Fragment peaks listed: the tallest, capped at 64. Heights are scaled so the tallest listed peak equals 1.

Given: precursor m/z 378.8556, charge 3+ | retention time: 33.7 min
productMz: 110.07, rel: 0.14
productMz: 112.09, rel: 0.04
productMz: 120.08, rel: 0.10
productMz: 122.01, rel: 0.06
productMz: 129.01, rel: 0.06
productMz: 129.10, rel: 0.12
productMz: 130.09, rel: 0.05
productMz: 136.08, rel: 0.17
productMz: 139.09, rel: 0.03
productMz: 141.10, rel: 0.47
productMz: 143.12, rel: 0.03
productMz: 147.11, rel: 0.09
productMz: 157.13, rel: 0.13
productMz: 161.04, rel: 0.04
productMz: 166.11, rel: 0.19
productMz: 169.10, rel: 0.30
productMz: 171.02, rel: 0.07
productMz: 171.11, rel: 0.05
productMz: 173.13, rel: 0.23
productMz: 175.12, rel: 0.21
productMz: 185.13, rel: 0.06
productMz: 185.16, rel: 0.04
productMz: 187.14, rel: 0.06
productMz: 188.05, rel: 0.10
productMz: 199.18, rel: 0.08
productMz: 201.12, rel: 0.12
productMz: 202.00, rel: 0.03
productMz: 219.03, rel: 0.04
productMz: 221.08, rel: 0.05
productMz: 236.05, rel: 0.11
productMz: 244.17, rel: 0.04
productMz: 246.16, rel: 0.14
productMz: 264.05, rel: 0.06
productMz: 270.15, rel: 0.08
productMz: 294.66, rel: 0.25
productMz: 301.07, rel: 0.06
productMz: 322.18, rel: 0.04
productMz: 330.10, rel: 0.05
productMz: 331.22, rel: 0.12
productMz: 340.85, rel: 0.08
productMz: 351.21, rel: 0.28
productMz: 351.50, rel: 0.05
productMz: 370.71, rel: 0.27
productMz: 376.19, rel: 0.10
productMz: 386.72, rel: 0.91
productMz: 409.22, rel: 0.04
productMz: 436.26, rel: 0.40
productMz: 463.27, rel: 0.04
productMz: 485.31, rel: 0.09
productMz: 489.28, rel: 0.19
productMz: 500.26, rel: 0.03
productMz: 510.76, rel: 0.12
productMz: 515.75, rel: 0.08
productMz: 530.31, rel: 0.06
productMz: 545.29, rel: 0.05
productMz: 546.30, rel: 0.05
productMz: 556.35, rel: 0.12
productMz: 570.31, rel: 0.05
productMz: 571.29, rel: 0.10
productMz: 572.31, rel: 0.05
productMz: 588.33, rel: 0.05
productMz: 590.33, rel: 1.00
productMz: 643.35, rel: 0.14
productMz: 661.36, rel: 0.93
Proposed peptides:
#1 NC(+45.99)VAIAADRR | 0.99
Mods: methylthio (MMTS) blocking on C2 | Formula: C44H79N17O14S2 | Monoisotopic mass: 1133.5434 Da | Mass error: +1.4 ppm | Cleavages seen: 7 of 9 | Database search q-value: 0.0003 | Residues the ladder does not order: A6-D8
Ion assignments: 175.12 y1, 331.22 y2, 166.11 y2(2+), 294.66 y5(2+), 351.21 y6(2+), 386.72 y7(2+), 436.26 y8(2+), 510.76 y9(2+), 264.05 b2, 500.26 y4-NH3, 570.31 y5-H2O, 571.29 y5-NH3, 236.05 a2, 112.09 immonium R-NH3

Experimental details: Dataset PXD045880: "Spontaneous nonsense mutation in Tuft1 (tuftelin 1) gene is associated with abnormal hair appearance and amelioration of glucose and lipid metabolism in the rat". Sample species: Rattus norvegicus. Recorded for this sample: strain: BXH6 recombinant inbred; material: liver; genotype: Tuft1 nonsense mutant. Proteins were cut into peptides with trypsin. Precursors were fragmented using HCD; instrument: Orbitrap Exploris 480.